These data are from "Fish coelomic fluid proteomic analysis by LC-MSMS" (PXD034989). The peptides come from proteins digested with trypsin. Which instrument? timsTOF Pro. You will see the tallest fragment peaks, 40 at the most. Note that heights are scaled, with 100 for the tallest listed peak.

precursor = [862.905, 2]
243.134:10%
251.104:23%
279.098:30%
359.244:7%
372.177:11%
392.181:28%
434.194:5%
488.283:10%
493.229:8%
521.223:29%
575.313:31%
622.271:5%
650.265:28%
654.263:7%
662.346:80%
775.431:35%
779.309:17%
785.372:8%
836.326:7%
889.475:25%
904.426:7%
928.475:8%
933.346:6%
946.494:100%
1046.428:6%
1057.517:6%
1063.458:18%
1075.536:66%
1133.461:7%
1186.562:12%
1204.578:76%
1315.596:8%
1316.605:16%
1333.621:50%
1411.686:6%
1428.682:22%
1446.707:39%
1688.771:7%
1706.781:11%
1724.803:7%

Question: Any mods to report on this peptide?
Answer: No, nothing to report.

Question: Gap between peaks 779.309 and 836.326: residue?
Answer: The interval measures 57.017 and matches glycine (G), residue mass 57.021.

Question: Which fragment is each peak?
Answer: int(LE) at 243.134, a2 at 251.104, b2 at 279.098, y3 at 359.244, int(LEE) at 372.177, b3 at 392.181, y4 at 488.283, a4 at 493.229, b4 at 521.223, y5 at 575.313, a5 at 622.271, b5 at 650.265, y6 at 662.346, y7 at 775.431, b6 at 779.309, b7 at 836.326, y8 at 889.475, b8-NH3 at 933.346, y9 at 946.494, b9-NH3 at 1046.428, y10-H2O at 1057.517, b9 at 1063.458, y10 at 1075.536, b10-NH3 at 1133.461, y11-H2O at 1186.562, y11 at 1204.578, y12-NH3 at 1316.605, y12 at 1333.621, y13 at 1446.707, precursor at 1724.803

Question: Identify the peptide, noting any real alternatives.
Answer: DYLEEEGNLSSEAIR
Probability: 99%